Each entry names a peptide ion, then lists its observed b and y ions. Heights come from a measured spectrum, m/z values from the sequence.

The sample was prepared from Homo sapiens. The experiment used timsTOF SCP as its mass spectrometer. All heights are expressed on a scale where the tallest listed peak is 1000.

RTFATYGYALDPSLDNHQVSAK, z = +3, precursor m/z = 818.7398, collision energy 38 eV
218.150 708 "y2+"; 305.182 66 "y3+"; 370.690 453 "b6++"; 392.209 321 "y7++"; 399.201 431 "b7++"; 404.250 358 "y4+"; 405.224 328 "b3+"; 449.723 503 "y8++"
476.262 1000 "b4+"; 480.732 643 "b8++"; 506.265 365 "y9++"; 516.251 445 "b9++"; 532.309 503 "y5+"; 549.781 431 "y10++"; 577.309 482 "b5+"; 598.307 876 "y11++"
630.306 336 "b11++"; 655.820 467 "y12++"; 669.368 248 "y6+"; 712.362 380 "y13++"; 722.349 489 "b13++"; 740.373 460 "b6+"; 747.881 328 "y14++"; 778.891 380 "b14++"
783.411 321 "y7+"; 797.394 445 "b7+"; 898.438 635 "y8+"; 960.457 343 "b8+"; 1011.522 161 "y9+"; 1031.495 343 "b9+"; 1075.519 182 "b19++"; 1098.554 226 "y10+"
1195.607 168 "y11+"; 1259.605 190 "b11+"

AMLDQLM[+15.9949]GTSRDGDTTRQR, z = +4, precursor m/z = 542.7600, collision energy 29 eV
303.178 239 "y2+"; 316.169 312 "b3+"; 331.191 1000 "y5++"; 417.215 439 "y7++"; 474.728 351 "y8++"; 552.779 205 "y9++"; 596.295 229 "y10++"; 646.819 127 "y11++"
661.374 907 "y5+"; 668.305 259 "b12++"; 672.339 283 "b6+"; 675.329 283 "y12++"; 748.847 181 "y13++"; 819.374 234 "b7+"; 833.422 44 "y7+"; 855.377 224 "b16++"

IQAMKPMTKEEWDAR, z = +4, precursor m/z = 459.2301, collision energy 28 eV
246.156 466 "y2+"; 361.183 1000 "y3+"; 467.225 977 "y7++"; 547.262 739 "y4+"; 583.269 591 "y9++"; 631.795 864 "y10++"; 676.305 330 "y5+"; 805.348 625 "y6+"
933.442 670 "y7+"; 1034.490 330 "y8+"

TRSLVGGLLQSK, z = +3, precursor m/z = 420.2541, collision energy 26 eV
234.145 642 "y2+"; 258.156 516 "b2+"; 279.174 790 "b5++"; 345.188 811 "b3+"; 362.203 989 "y3+"; 458.272 811 "b4+"; 475.287 1000 "y4+"; 557.341 631 "b5+"
579.354 821 "y11++"; 588.372 147 "y5+"; 614.362 821 "b6+"; 645.393 800 "y6+"; 671.383 568 "b7+"; 702.414 326 "y7+"; 801.483 684 "y8+"

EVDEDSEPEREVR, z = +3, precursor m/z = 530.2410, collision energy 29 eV
274.187 249 "y2+"; 280.169 366 "y4++"; 344.145 136 "b3+"; 393.217 638 "y6++"; 403.230 167 "y3+"; 457.738 281 "y7++"; 473.188 50 "b4+"; 501.254 294 "y8++"
558.768 516 "y9++"; 623.289 308 "y10++"; 680.802 1000 "y11++"; 688.374 267 "y5+"; 730.337 186 "y12++"

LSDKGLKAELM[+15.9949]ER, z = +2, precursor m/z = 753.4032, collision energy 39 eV
316.150 180 "b3+"; 444.245 423 "b4+"; 501.267 1000 "b5+"; 564.281 198 "y4+"; 614.351 496 "b6+"; 693.324 414 "y5+"; 742.446 351 "b7+"; 764.361 406 "y6+"
813.483 577 "b8+"; 892.456 297 "y7+"; 1005.540 378 "y8+"

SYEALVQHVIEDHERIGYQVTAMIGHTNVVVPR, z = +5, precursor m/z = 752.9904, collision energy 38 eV
251.103 1000 "b2+"; 272.172 422 "y2+"; 285.192 177 "y5++"; 371.240 235 "y3+"; 380.145 695 "b3+"; 451.182 48 "b4+"; 461.267 449 "y8++"; 470.309 267 "y4+"
489.778 535 "y9++"; 514.264 107 "b9++"; 564.266 315 "b5+"; 569.377 599 "y5+"; 611.840 251 "y11++"; 647.358 294 "y12++"; 663.335 385 "b6+"; 683.420 572 "y6+"
697.882 551 "y13++"; 747.417 380 "y14++"; 784.468 289 "y7+"; 791.393 289 "b7+"; 811.446 219 "y15++"; 825.892 583 "b14++"; 921.526 166 "y8+"; 928.452 289 "b8+"
978.548 337 "y9+"; 1027.521 118 "b9+"; 1070.526 118 "b18++"; 1091.632 123 "y10+"; 1189.131 118 "y21++"; 1293.710 177 "y12+"

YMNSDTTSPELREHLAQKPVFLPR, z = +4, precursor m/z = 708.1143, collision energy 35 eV
272.172 284 "y2+"; 295.111 404 "b2+"; 364.726 1000 "y6++"; 409.154 268 "b3+"; 428.774 317 "y7++"; 496.186 148 "b4+"; 532.324 126 "y4+"; 584.864 508 "y10++"
631.393 180 "y5+"; 728.445 667 "y6+"; 856.540 153 "y7+"; 965.555 224 "y16++"; 1009.071 251 "y17++"; 1055.636 49 "y9+"

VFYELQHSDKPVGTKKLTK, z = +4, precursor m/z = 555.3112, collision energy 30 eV
247.144 1000 "b2+"; 248.160 453 "y2+"; 361.245 221 "y3+"; 388.255 916 "y7++"; 459.229 505 "b7++"; 486.316 884 "y9++"; 489.340 274 "y4+"; 617.434 474 "y5+"
624.306 116 "b10++"; 651.393 726 "y12++"; 718.482 832 "y6+"; 719.922 495 "y13++"; 750.878 705 "b13++"; 775.504 726 "y7+"; 783.952 926 "y14++"; 801.402 495 "b14++"
971.625 221 "y9+"

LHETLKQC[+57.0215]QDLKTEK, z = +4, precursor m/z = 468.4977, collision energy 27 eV
251.150 449 "b2+"; 276.155 150 "y2+"; 309.695 1000 "y5++"; 377.203 435 "y3+"; 380.193 313 "b3+"; 481.241 388 "b4+"; 505.298 497 "y4+"; 594.325 449 "b5+"
618.382 163 "y5+"; 639.330 422 "y10++"; 695.872 463 "y11++"; 733.409 428 "y6+"; 861.468 306 "y7+"